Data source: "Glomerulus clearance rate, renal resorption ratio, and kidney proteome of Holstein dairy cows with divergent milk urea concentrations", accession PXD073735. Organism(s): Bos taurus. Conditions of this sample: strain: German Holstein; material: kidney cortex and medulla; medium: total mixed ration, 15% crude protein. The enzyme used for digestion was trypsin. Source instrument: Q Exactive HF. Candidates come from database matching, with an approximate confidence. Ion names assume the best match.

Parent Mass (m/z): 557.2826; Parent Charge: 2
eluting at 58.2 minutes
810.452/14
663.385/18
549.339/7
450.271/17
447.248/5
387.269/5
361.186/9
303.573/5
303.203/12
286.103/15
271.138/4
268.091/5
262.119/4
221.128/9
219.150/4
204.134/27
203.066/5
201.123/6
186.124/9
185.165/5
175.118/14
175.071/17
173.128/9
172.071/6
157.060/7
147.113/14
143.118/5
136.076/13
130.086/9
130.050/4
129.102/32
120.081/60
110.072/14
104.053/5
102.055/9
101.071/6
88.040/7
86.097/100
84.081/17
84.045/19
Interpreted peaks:
mz,ion
84.081,imm. K-NH3
88.040,a1
120.081,imm. F
129.102,y1-H2O
130.086,y1-NH3
147.113,y1
175.071,a2
186.124,y2-H2O
203.066,b2
204.134,y2
262.119,internal FN
286.103,b3-H2O
303.203,y3
361.186,internal FNV
447.248,y8-H2O 2+
450.271,y4
549.339,y5
663.385,y6
810.452,y7
ID: DSTFNVFVGK - 0.99
Mods: none; Formula: C51H76N12O16; Error: +0.4 ppm; Explained intensity: 54%; Backbone bonds with an ion: 8 of 9; Source protein: Peptidyl-prolyl cis-trans isomerase FKBP9 (FKBP9, Q2KJC8); Position in protein: 82-91; Neutral mass: 1112.551 Da; Residues the ladder does not order: D1-S2